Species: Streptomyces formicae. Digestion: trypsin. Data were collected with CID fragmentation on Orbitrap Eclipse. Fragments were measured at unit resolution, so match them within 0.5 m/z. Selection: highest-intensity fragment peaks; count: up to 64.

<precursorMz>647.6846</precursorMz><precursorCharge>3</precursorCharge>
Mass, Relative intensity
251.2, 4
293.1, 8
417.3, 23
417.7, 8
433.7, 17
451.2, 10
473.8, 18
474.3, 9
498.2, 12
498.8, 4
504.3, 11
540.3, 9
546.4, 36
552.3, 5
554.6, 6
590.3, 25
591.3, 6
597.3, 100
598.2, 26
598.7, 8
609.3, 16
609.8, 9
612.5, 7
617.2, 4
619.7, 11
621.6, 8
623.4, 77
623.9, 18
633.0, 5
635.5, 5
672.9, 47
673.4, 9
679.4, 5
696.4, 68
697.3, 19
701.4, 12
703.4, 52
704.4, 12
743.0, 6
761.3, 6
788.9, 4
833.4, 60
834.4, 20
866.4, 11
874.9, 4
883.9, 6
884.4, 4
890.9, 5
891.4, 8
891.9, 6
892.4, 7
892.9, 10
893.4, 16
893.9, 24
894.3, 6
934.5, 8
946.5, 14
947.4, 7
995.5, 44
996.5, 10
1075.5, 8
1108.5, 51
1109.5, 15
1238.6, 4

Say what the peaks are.
540.3 [y4] | 597.3 [y5] | 696.4 [y6] | 417.3 [y7 2+] | 946.5 [y8] | 473.8 [y8 2+] | 1075.5 [y9] | 1238.6 [y10] | 619.7 [y10 2+] | 451.2 [y11 3+] | 761.3 [y13 2+] | 590.3 [b3] | 703.4 [b4] | 866.4 [b5] | 433.7 [b5 2+] | 995.5 [b6] | 498.2 [b6 2+] | 1108.5 [b7] | 623.4 [b8 2+] | 672.9 [b9 2+] | 701.4 [b10 2+] | 883.9 [b13 2+] | 679.4 [y6-NH3] | 743.0 [b11-H2O 2+] | 833.4 [y7 or b12 2+] | 591.3 [b3 iso1] | 598.2 [y5 iso1] | 697.3 [y6 iso1] | 704.4 [b4 iso1] | 947.4 [y8 iso1] | 996.5 [b6 iso1] | 1109.5 [b7 iso1]

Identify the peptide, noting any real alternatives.
[+304.2071]-DAVLYELHVGTYTR, probability 99%

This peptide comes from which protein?
Malto-oligosyltrehalose trehalohydrolase (KY5_6305c, A0A291QIP3), residues 93 to 106.

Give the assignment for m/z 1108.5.
The peak at m/z 1108.5 is assigned to b7, which represents the first 7 residues (DAVLYEL), charge 1+.

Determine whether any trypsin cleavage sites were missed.
Missed sites: 0.

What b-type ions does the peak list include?
b3, b4, b5, b6, b7, b8, b9, b10 and b13.